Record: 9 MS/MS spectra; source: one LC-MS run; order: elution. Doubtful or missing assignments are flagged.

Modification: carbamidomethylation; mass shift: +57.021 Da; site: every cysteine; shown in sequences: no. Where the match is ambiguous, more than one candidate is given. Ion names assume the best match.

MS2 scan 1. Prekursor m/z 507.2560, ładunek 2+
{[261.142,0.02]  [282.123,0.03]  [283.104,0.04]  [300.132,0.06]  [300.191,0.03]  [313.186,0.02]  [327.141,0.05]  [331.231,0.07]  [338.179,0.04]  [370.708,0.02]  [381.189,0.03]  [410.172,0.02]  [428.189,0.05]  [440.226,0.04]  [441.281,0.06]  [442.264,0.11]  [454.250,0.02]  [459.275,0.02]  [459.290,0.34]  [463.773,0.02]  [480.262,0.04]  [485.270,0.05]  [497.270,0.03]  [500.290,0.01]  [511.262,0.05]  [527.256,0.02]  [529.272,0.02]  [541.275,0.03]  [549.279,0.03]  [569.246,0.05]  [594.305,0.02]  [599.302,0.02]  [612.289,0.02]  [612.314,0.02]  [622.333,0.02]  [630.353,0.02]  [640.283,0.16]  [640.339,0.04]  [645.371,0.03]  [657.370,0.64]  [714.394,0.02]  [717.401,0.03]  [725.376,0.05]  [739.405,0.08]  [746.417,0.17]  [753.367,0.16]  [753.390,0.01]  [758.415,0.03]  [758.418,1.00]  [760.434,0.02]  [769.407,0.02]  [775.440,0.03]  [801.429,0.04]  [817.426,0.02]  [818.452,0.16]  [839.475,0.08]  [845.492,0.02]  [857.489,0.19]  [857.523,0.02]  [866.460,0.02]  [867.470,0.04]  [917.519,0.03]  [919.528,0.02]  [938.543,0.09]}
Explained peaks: 261.142 (y2 +LE) | 338.179 (b3 +THV) | 569.246 (b5 +AC) | 640.283 (b6 +A) | 753.367 (b7 +L) | 612.289 (a6) | 725.376 (a7)
Putative peptide: THVACALLE (prob. 0.75)

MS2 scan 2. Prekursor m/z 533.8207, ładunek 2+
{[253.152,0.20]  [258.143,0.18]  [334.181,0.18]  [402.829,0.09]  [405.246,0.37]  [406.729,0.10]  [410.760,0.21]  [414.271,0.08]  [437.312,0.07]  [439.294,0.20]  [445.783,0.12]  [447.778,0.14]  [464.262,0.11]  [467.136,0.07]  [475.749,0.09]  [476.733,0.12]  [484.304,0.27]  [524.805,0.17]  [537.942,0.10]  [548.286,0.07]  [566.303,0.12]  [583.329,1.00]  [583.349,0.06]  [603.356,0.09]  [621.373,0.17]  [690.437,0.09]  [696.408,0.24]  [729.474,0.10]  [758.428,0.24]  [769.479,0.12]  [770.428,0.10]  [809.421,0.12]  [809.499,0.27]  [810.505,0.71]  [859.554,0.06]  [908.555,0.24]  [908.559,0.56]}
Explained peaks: 583.329 (y5) | 696.408 (y6 +L) | 809.499 (y7 +L) | 405.246 (y7++) | 908.559 (y8 +V) | 258.143 (b3 +SAV) | 484.304 (b5 +LL) | 621.373 (b6 +H) | 566.303 (y5-NH3) | 445.783 (y8-H2O++) | 603.356 (b6-H2O) | 524.805 (precursor-H2O++)
Putative peptide: SAVLLHLASR (prob. 0.99)
Formula: C47H83N15O13 | Intensity explained: 49%

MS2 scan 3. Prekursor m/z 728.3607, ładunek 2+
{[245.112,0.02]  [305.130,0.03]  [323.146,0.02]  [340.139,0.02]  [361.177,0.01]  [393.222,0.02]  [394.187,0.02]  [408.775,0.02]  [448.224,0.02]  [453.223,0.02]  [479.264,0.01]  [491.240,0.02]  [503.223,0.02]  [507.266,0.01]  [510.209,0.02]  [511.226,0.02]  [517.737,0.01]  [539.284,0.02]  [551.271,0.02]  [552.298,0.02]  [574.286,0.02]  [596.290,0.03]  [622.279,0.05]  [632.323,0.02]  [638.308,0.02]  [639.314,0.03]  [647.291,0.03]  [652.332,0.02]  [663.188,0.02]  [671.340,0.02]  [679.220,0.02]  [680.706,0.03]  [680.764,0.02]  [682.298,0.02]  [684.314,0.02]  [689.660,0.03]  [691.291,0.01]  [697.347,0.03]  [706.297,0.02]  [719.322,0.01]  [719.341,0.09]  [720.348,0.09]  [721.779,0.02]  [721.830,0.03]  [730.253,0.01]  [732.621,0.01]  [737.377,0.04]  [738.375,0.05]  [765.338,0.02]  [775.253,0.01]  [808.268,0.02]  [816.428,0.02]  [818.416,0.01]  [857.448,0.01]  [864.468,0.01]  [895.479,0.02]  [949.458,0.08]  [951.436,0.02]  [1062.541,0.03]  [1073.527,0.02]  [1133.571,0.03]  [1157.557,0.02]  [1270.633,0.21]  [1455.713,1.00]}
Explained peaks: 361.177 (y3 +GER) | 719.341 (y7) | 818.416 (y8 +V) | 949.458 (y9 +M) | 1062.541 (y10 +I) | 1133.571 (y11 +A) | 1270.633 (y12 +H) | 671.340 (y13++ +A) | 323.146 (b3 +NAH) | 394.187 (b4 +A) | 507.266 (b5 +I) | 638.308 (b6 +M) | 737.377 (b7 +V) | 720.348 (b7-NH3) | 816.428 (b8-H2O) | 1455.713 (precursor) | 393.222 (int AHAI)
Putative peptide: NAHAIMVPGGFGER (prob. 0.99)
Formula: C63H98N20O18S | Intensity explained: 64%

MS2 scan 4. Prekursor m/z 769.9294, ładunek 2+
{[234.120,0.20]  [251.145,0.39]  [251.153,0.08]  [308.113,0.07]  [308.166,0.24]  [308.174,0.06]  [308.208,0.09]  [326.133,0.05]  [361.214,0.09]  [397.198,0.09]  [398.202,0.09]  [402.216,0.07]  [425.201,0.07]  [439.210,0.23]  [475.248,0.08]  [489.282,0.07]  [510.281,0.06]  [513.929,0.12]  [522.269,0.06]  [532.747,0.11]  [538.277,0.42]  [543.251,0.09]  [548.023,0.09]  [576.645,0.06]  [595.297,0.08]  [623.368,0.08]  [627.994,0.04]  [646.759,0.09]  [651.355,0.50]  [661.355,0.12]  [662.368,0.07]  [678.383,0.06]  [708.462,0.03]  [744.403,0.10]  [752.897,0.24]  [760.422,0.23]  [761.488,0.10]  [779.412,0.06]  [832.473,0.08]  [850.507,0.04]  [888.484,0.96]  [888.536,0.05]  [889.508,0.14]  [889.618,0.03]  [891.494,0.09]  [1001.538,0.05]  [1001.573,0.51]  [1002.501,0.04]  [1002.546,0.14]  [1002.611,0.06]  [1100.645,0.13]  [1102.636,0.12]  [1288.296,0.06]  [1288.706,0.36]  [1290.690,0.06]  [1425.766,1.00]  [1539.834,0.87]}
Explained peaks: 361.214 (y3 +SVR) | 489.282 (y4 +Q) | 661.355 (y6 +TA) | 760.422 (y7 +V) | 888.484 (y9 +GA) | 1001.573 (y10 +I) | 1100.645 (y11 +V) | 1288.706 (y13 +GM) | 1425.766 (y14 +H) | 251.153 (b2 +IH) | 308.174 (b3 +G) | 439.210 (b4 +M) | 538.277 (b5 +V) | 651.355 (b6 +I) | 779.412 (b8 +GA) | 510.281 (a5) | 623.368 (a6)
Putative peptide: IHGMVIGAVTAQSVR (prob. 0.99)
Formula: C66H115N21O19S | Intensity explained: 52%

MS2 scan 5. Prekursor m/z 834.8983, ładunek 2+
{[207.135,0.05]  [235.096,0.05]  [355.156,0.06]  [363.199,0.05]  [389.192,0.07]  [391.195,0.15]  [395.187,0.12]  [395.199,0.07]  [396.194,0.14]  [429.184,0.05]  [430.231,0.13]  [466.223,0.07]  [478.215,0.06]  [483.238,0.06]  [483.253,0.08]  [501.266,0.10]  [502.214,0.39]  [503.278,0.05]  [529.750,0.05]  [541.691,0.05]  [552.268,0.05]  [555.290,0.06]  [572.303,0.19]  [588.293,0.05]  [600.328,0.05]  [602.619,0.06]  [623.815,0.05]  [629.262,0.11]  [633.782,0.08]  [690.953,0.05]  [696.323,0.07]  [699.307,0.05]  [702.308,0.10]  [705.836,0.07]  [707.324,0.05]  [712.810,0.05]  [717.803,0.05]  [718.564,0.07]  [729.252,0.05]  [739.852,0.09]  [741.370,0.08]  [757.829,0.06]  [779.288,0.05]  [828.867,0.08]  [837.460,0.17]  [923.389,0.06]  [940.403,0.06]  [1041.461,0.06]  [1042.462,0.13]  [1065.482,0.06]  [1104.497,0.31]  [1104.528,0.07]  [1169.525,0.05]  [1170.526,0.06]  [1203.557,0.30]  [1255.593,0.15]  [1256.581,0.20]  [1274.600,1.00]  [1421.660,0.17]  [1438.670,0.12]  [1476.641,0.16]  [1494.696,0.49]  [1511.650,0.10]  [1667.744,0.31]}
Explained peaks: 395.187 (y4) | 466.223 (y5 +A) | 430.231 (b5) | 501.266 (b6 +A) | 572.303 (b7 +A) | 1104.497 (b12) | 1203.557 (b13 +V) | 1274.600 (b14 +A) | 1494.696 (b16 +YG) | 483.253 (b6-H2O) | 1256.581 (b14-H2O) | 391.195 (int VAYG)
Putative peptide: TATGVAATQDGMVAYGVG (prob. 0.90)
Formula: C70H113N19O26S | Intensity explained: 42%

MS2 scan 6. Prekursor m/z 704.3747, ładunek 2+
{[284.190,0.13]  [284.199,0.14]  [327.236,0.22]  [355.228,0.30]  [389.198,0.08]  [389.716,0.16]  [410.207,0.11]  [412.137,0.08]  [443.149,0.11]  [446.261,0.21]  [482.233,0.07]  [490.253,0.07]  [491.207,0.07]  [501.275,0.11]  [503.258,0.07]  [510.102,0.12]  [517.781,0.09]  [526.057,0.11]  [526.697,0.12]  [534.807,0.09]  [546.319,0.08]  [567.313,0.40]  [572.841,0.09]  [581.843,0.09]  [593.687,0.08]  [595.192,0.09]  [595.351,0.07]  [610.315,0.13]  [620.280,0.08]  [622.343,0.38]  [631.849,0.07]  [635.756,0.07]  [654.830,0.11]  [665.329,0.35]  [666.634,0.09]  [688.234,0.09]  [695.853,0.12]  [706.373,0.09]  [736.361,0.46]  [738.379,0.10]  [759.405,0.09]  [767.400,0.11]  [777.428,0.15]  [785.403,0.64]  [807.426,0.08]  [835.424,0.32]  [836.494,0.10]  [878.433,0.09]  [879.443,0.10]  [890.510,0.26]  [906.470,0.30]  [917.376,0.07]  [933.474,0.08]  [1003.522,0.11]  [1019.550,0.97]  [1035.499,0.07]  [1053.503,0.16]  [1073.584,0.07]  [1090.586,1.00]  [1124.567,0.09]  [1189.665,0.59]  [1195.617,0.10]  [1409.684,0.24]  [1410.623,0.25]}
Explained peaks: 389.198 (y4) | 785.403 (y8) | 1053.503 (y11 +PGN) | 1124.567 (y12 +A) | 1195.617 (y13 +A) | 284.199 (b3 +LVA) | 355.228 (b4 +A) | 777.428 (b9) | 890.510 (b10 +I) | 1019.550 (b11 +E) | 1090.586 (b12 +A) | 1189.665 (b13 +V) | 767.400 (y8-H2O) | 1035.499 (y11-H2O) | 759.405 (b9-H2O) | 1073.584 (b12-NH3) | 695.853 (precursor-NH3++) | 567.313 (int PGIEAV)
Putative peptide: LVAAPGNPGIEAVAE (prob. 0.99)
Formula: C62H102N16O21 | Intensity explained: 46%

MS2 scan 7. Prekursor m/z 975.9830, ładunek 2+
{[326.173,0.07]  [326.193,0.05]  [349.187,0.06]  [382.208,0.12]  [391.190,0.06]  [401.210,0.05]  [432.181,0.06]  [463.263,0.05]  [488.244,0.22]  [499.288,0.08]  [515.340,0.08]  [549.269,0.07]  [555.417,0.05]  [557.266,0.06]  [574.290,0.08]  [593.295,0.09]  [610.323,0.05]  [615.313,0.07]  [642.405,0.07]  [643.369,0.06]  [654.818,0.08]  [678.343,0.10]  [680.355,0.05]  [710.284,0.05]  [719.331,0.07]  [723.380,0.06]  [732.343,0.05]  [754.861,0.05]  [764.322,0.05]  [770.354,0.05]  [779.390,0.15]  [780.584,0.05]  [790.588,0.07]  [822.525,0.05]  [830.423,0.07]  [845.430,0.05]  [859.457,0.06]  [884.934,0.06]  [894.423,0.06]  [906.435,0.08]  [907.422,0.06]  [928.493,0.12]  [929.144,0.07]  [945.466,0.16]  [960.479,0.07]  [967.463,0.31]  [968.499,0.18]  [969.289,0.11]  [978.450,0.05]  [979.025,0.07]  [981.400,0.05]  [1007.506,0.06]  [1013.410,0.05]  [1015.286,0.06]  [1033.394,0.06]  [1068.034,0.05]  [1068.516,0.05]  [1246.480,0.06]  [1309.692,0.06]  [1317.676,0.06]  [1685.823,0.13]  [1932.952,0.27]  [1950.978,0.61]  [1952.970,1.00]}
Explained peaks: 401.210 (y3 +RPE) | 615.313 (y5 +VD) | 678.343 (b6) | 894.423 (b8 +DT) | 1007.506 (b9 +I) | 326.173 (b3-NH3) | 488.244 (b4-H2O) | 845.430 (b15-NH3++) | 967.463 (precursor-NH3++) | 1950.978 (precursor)
Putative peptide: IQTYTADTITLDVDRPE (prob. 0.60)

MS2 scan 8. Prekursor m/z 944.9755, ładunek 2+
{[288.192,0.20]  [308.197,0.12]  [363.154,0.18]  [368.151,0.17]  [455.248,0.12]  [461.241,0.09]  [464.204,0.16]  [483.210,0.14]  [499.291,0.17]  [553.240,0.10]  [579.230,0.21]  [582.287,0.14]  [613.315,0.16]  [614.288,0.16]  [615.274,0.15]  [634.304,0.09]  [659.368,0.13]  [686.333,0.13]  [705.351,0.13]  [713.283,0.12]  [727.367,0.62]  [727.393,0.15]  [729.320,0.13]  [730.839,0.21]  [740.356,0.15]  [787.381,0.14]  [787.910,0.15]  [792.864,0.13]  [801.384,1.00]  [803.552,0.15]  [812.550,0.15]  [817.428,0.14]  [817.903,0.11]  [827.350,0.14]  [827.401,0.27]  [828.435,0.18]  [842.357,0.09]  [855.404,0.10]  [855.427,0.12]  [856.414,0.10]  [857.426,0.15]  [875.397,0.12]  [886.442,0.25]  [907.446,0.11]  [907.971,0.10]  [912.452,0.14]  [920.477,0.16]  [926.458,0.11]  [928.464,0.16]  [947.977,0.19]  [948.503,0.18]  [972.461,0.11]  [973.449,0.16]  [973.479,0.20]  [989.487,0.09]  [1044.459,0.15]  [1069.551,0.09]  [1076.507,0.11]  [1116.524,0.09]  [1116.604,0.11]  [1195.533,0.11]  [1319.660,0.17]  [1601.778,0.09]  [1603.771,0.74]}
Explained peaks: 288.192 (y3 +LVG) | 659.368 (y7) | 920.477 (y9 +FN) | 614.288 (b6) | 727.367 (b7 +I) | 855.427 (b8 +Q) | 912.452 (b9 +G) | 1116.524 (b11 +GF) | 1601.778 (b16)
Putative peptide: LNDPSSIQGGFNSGNLLVG (prob. 0.90)
Formula: C81H129N23O29 | Intensity explained: 16%

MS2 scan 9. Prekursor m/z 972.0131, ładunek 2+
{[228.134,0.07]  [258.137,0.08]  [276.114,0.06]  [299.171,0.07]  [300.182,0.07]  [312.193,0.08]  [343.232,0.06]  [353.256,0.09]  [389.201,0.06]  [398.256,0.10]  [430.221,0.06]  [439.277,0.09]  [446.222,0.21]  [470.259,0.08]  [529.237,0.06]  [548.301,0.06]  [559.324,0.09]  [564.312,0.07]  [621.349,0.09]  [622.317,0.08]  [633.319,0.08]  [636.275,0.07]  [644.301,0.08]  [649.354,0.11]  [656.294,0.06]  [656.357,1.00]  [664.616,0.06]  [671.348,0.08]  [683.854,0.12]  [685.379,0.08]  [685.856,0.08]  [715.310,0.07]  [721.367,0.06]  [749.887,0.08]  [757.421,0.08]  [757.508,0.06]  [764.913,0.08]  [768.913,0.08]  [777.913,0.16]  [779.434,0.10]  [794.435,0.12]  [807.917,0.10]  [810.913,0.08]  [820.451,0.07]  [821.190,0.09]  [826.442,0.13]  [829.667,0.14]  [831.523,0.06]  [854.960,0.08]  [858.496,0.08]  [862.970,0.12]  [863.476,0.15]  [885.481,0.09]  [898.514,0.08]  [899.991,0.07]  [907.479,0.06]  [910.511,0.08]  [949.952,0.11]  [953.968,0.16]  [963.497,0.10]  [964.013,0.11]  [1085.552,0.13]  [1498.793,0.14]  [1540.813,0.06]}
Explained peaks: 276.114 (y3 +GAE) | 389.201 (y4 +L) | 446.222 (y5 +G) | 656.357 (y7 +PI) | 757.421 (y8 +T) | 649.354 (b6) | 1085.552 (b10) | 777.913 (b15++) | 862.970 (b17++ +LG) | 683.854 (b13-H2O++) | 768.913 (b15-H2O++) | 963.497 (precursor-NH3++) | 228.134 (int GLG) | 299.171 (int GLGA) | 863.476 (b17++ M+1)
Putative peptide: IAYTSLLHADTTPIGLGAE (prob. 0.75)

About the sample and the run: Sample origin: Caulobacter vibrioides NA1000. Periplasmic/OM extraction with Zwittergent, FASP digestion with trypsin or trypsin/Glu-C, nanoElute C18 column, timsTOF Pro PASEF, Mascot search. Protease used: trypsin. The instrument was timsTOF Pro.